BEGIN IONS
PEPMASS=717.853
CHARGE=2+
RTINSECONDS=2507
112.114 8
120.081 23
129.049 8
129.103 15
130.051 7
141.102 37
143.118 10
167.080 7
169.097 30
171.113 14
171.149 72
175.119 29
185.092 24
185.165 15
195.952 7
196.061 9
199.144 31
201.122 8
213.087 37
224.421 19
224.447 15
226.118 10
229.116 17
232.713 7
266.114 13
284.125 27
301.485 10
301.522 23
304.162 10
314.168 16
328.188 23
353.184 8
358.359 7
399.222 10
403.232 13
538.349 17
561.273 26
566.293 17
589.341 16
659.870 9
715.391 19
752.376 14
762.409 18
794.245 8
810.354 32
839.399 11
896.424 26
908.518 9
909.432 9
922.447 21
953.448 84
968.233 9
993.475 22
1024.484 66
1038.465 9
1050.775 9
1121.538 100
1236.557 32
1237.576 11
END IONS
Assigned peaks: 141.102 [PA-28 internal] | 169.097 [PA internal] | 171.149 [a2] | 175.119 [y1] | 185.092 [DP-28 internal] | 199.144 [b2] | 201.122 [VE-28 internal] | 213.087 [DP internal] | 226.118 [PAG internal] | 229.116 [VE internal] | 284.125 [DPA internal] | 304.162 [y2] | 314.168 [b3] | 403.232 [y3] | 561.273 [y10(2+)] | 566.293 [y4] | 752.376 [y5] | 839.399 [y6] | 896.424 [y7] | 953.448 [y8] | 1024.484 [y9] | 1121.538 [y10] | 1236.557 [y11]
Putative IDs:
- VVDPAGGSWYVER [99%]
PTMs: none; Molecular formula: C65H95N17O20; Theoretical neutral mass: 1433.6939 Da; Intensity explained: 61%; Bond coverage: 11 of 12; Source protein: methylmalonyl-CoA mutase (OGH68_01715, A0ABY6I028); Taxon: Streptomyces peucetius; Observed mass: 1433.691 Da; Residues the ladder does not order: none
Probable second peptide in the scan: VLDLAC[Carbamidomethyl]GTGSITAR (2+), giving 328.188 [b3] | 762.409 [y8] | 922.447 [y9] | 993.475 [y10]

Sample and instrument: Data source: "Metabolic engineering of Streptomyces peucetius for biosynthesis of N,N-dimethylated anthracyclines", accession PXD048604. The material is from Streptomyces peucetius subsp. caesius. Proteins were cut into peptides with trypsin. Data were collected with HCD fragmentation on Q Exactive HF.